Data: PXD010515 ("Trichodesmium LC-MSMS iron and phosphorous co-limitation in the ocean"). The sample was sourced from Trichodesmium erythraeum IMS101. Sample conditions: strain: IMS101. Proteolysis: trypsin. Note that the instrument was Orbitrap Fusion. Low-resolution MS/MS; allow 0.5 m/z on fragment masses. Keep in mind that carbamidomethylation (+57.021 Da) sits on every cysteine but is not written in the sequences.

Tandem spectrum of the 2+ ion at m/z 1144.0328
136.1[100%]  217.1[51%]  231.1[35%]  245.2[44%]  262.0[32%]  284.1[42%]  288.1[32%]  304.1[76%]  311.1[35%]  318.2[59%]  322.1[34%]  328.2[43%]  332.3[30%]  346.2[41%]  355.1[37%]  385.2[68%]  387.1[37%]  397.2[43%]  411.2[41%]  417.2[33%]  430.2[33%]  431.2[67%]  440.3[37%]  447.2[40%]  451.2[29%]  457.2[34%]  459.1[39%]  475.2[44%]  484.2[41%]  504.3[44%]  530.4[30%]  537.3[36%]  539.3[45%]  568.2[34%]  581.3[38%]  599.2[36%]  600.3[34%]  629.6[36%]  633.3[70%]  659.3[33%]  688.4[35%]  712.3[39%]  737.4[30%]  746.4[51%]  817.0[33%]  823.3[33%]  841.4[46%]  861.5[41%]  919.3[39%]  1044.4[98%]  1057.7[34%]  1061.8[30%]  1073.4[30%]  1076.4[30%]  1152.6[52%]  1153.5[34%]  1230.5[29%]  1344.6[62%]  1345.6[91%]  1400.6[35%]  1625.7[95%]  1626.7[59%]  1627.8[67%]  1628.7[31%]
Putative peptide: ASYFPFTEPSAEVDLEWNGK
Conf.: probable, 90%
Matched intensity: 22% | Cleavages seen: 8 of 19 | Protein: Phenylalanine--tRNA ligase alpha subunit (pheS, Q10YV2) | Position in protein: 251-270 | Species: Trichodesmium erythraeum | Order not fixed by the main ion series: A1-Y3, F4-T7, P9-V13, N18-K20
Matched peaks: [(136.1, "imm. Y"), (304.1, "b(3)-H2O"), (318.2, "y(3)"), (322.1, "b(3)"), (451.2, "b(4)-H2O"), (504.3, "y(4)"), (633.3, "y(5)"), (737.4, "y(13)^2+"), (746.4, "y(6)"), (861.5, "y(7)"), (1230.5, "y(11)-NH3"), (1344.6, "y(12)")]